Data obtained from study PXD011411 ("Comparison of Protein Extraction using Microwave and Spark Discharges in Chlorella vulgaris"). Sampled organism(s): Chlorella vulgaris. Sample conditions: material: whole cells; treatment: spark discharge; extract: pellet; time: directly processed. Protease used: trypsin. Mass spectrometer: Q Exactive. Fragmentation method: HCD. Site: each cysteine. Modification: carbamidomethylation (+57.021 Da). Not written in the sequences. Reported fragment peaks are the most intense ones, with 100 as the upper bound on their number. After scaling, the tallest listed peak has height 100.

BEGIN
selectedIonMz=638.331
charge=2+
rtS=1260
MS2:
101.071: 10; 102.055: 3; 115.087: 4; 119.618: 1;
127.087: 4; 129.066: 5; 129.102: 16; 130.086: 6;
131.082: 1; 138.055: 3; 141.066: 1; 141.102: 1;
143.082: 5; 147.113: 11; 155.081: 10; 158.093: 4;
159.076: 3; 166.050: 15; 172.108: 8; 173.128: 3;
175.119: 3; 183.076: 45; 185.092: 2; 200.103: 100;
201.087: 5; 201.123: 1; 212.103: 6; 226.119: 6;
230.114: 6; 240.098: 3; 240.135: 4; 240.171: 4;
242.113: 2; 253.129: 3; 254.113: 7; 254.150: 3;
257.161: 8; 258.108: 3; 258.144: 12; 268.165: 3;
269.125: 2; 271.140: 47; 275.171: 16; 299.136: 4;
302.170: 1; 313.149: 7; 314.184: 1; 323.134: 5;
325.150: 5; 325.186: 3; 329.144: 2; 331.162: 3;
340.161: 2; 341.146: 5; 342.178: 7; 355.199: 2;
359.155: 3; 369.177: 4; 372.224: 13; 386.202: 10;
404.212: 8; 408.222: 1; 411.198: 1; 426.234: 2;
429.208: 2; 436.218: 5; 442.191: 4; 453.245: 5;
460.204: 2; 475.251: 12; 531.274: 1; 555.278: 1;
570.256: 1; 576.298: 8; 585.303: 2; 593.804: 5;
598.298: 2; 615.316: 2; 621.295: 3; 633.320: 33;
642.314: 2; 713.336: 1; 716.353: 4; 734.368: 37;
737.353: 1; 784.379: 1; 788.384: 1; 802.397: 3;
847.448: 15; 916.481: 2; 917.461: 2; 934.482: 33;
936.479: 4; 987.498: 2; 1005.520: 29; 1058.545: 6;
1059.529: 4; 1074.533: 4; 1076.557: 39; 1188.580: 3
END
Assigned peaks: 147.113 is y1; 275.171 is y2; 404.212 is y3; 475.251 is y4; 576.298 is y5; 633.320 is y6; 734.368 is y7; 847.448 is y8; 934.482 is y9; 1005.520 is y10; 1076.557 is y11; 200.103 is b2; 271.140 is b3; 342.178 is b4; 429.208 is b5; 129.102 is y1-H2O; 130.086 is y1-NH3; 257.161 is y2-H2O; 258.144 is y2-NH3; 386.202 is y3-H2O; 716.353 is y7-H2O; 917.461 is y9-NH3; 1058.545 is y11-H2O; 1059.529 is y11-NH3; 593.804 is y12-H2O^2+; 183.076 is b2-NH3; 253.129 is b3-H2O; 254.113 is b3-NH3; 325.150 is b4-NH3; 411.198 is b5-H2O; 784.379 is b9-NH3; 172.108 is a2; 314.184 is a4; 115.087 is int(AA-CO); 131.082 is int(AS-CO); 141.066 is int(AS-H2O); 143.082 is int(AA); 159.076 is int(AS); 173.128 is int(SL-CO); 201.087 is int(AE); 201.123 is int(SL); 212.103 is int(AAS-H2O); 230.114 is int(AAS); 240.098 is int(EQ-H2O); 258.108 is int(EQ); 302.170 is int(SLT); 329.144 is int(AEQ); 331.162 is int(TGTA); 359.155 is int(GTAE); 101.071 is immonium Q; 102.055 is immonium E
ID: AQAASLTGTAEQK
Confidence in the match: 0.99
Other candidates: none in contention
PTMs: none; Chemical formula: C52H90N16O21; Cleavages seen: 11 of 12; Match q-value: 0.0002; Observed mass: 1274.647 Da